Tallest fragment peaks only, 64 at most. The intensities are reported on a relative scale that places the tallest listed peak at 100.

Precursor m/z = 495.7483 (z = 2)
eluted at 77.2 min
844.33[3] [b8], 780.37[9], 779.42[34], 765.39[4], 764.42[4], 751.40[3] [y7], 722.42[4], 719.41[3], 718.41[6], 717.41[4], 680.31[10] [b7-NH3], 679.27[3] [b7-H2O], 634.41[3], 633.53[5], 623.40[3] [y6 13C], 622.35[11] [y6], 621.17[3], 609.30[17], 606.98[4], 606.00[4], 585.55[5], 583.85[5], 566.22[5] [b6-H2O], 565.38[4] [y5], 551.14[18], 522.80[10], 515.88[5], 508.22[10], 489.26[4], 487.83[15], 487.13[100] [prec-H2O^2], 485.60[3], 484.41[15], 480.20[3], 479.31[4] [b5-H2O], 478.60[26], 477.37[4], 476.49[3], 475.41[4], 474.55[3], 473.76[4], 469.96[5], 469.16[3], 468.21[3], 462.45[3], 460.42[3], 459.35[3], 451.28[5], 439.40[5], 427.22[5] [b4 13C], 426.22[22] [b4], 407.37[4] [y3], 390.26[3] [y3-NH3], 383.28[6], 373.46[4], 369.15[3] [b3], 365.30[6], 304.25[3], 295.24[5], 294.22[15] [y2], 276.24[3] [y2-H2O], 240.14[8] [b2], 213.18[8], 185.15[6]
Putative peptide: (-17.03)-QQEGASLFK
Estimated confidence: confident, 99%
Mods: cyclisation to pyroglutamate on the N-terminus; Elemental formula: C44H67N11O15; Theoretical neutral mass: 989.4818 Da; Mass error: +0.2 ppm; Matched intensity: 41%; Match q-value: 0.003; Measured neutral mass: 989.482 Da; Order not fixed by the main ion series: Q1-Q2, A5-S6

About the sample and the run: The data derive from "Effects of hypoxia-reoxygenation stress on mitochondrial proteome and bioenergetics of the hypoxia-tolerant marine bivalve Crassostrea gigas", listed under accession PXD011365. This sample is of Magallana gigas origin. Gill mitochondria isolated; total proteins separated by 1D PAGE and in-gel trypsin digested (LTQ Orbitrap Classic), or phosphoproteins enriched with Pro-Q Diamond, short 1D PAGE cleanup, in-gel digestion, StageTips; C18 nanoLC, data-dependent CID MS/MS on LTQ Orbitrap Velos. Recorded for this sample: material: gill mitochondria; extract: phosphoprotein-enriched mitochondrial proteins. Proteolytic enzyme: trypsin. The method of fragmentation was CID. Expect fragment mass errors of up to 0.5 m/z.